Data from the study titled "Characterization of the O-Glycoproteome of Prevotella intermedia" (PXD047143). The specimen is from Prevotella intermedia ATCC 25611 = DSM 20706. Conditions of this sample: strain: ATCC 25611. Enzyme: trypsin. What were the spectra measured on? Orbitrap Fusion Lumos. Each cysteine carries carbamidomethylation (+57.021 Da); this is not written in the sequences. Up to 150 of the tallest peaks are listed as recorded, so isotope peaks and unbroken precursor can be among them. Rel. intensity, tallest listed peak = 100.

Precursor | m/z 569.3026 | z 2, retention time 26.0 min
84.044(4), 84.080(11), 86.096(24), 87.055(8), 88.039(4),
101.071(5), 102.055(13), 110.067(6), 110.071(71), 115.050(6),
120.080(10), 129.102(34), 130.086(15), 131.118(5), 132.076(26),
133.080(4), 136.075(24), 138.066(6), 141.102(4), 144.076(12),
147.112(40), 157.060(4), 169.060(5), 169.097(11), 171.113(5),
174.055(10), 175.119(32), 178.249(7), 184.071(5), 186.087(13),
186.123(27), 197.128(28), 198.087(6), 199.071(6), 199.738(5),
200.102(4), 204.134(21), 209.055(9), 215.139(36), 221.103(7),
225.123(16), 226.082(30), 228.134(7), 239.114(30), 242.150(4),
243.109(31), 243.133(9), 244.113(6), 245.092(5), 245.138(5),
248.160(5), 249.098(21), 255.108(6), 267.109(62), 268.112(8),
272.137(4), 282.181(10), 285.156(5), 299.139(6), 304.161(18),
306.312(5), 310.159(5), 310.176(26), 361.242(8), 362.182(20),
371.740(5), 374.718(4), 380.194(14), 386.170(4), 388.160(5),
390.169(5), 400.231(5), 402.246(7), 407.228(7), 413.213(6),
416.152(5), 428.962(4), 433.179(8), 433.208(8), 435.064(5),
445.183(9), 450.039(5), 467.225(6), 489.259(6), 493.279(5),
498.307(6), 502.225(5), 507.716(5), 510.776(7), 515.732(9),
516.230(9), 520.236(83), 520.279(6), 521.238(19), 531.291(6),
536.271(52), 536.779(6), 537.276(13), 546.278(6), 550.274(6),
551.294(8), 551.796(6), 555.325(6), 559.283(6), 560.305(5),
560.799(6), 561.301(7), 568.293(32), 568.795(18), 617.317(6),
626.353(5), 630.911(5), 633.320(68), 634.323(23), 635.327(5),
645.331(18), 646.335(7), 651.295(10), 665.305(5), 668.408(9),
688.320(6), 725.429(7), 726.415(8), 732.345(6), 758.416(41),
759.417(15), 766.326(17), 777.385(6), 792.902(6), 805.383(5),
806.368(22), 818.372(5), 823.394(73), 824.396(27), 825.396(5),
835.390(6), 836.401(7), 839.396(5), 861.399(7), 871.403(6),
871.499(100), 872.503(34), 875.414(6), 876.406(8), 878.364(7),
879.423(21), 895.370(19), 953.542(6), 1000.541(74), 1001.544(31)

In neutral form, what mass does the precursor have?
Computed: 1136.591 Da. Method: (m/z − 1.00728) × 2.

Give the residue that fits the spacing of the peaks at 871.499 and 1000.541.
Observed 129.042, residue mass 129.043, matched to glutamate (E).

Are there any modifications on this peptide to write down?
No modification to report.

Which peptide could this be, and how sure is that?
* HEILNENIR: 99%

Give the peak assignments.
y1 175.119, y3 402.246, y4 531.291, y5 645.331, y6 758.416, y7 871.499, y8 1000.541, b2 267.109, b3 380.194, b4 493.279, b5(2+) 304.161, b2-H2O 249.098, b3-H2O 362.182, a2 239.114, E-H2O immonium 84.044, L/I immonium 86.096, N immonium 87.055, E immonium 102.055, H immonium 110.071, b2 13C 268.112, y5 13C 646.335, y6 13C 759.417, y7 13C 872.503, y8 13C 1001.544
Likely interfering peptide: ELEDDPEYK (2+), giving y1 147.112, b2 243.133, y2 310.176, y4 536.271, y5 651.295, y6 766.326, y7 895.370